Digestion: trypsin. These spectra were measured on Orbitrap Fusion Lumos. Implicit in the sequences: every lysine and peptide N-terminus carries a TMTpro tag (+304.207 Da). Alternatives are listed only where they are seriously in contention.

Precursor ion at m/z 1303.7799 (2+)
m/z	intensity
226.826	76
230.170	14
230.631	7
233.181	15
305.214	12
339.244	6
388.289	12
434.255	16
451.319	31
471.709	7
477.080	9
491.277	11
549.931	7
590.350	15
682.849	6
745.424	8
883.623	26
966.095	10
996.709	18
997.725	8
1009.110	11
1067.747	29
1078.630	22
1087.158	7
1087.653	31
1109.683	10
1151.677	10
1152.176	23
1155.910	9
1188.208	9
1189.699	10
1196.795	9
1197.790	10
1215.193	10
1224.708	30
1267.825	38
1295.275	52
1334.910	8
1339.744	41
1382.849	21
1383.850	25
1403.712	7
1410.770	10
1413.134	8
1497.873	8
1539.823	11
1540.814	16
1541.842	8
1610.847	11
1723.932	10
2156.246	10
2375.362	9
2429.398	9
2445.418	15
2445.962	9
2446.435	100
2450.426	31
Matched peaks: 451.319 [y1], 883.623 [y2], 996.709 [y3], 1067.747 [y4], 1196.795 [y5], 1267.825 [y6], 1382.849 [y7], 1497.873 [y8], 1009.110 [y10²⁺], 1087.158 [y12²⁺], 434.255 [b1], 491.277 [b2], 590.350 [b3], 1109.683 [b5], 1224.708 [b6], 1339.744 [b7], 1410.770 [b8], 1539.823 [b9], 1610.847 [b10], 1723.932 [b11], 2156.246 [b12], 1078.630 [b12²⁺], 1295.275 [parent-NH3²⁺], 305.214 [cleaved tag], 1197.790 [y5 M+1], 1383.850 [y7 M+1], 1540.814 [b9 M+1]
Proposed peptides:
1. EGVSKDDAEALKK, probability 0.99
Mods: only the fixed ones
Formula: C90[13C]28H200N20[15N]8O35
Calculated monoisotopic mass: 2605.5433 Da
Explained intensity: 51%
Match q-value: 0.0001
Observed mass: 2605.545 Da